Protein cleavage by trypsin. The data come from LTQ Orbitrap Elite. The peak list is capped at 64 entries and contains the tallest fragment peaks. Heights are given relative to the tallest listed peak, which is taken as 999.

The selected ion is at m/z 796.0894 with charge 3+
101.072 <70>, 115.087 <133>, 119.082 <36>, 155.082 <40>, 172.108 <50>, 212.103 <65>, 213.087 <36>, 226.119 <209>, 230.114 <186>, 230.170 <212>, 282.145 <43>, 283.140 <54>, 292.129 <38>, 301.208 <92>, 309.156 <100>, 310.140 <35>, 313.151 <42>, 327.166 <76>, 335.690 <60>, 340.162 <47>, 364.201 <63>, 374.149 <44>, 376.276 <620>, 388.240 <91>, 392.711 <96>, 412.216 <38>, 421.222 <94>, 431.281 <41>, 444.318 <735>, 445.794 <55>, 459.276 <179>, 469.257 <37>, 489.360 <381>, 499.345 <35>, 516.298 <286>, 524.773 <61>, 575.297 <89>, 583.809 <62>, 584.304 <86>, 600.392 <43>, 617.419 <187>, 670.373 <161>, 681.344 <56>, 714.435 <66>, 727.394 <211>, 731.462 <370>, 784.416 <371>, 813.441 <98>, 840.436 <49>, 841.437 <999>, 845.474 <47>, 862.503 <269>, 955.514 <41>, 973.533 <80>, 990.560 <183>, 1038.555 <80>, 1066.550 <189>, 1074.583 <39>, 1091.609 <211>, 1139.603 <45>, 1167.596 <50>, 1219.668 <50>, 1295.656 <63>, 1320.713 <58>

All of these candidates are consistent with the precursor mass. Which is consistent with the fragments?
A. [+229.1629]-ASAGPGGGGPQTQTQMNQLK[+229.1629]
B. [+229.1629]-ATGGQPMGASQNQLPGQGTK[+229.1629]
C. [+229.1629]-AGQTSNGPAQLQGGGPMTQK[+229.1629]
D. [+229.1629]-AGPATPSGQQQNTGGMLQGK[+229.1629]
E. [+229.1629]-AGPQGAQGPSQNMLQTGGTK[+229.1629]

The answer is A. In terms of matched b and y ions, the counts are 20 for A, 4 for B, 2 for C, 3 for D and 2 for E.

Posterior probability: 99%
Labelled peaks: b9 841.44, y1 376.28, y2 489.36, b8 784.42, y4 731.46, b4 516.30, y5 862.50, cleaved tag 230.17, y7 1091.61, b7 727.39, internal PQ 226.12, b11 1066.55, y3 617.42, internal QT 230.11, y6 990.56, b3 459.28, b6 670.37, internal PQT-H2O 309.16, a9 813.44, b1 301.21, b2 388.24, a11 1038.56, y6-NH3 973.53, internal PQT 327.17, imm Q 101.07, y4-NH3 714.44, internal GPG 212.10, b13 1295.66, y9 1320.71, internal GPQ 283.14, b12 1167.60, y8 1219.67, y5-NH3 845.47, internal GGPQ 340.16, a12 1139.60, internal QMN 374.15, y3-NH3 600.39, internal SAGP 313.15, a3 431.28, internal GP 155.08, y7-NH3 1074.58